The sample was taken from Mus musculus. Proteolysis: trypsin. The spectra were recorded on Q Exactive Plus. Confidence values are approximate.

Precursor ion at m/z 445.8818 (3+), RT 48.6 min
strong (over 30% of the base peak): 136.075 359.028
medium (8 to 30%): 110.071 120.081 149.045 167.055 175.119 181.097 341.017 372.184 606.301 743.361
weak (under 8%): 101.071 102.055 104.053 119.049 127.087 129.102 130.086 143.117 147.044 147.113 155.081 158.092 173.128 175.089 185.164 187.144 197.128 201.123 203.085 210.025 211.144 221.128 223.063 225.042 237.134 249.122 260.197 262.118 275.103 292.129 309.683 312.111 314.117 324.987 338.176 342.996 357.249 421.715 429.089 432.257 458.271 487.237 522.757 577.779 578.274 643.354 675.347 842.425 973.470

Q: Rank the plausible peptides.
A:
- YQAMVHC(pam)GSIR (good)

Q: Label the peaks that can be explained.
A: imm Q (101.071), imm M (104.053), imm H (110.071), imm Y (136.075), y1-NH3 (158.092), y1 (175.119), b2-NH3 (275.103), b2 (292.129), y6²⁺ (372.184), y7²⁺ (421.715), y4 (432.257), y8²⁺ (487.237), y9²⁺ (522.757), y10-H2O²⁺ (577.779), y10-NH3²⁺ (578.274), y5 (606.301), y6 (743.361), y7 (842.425), y8 (973.470)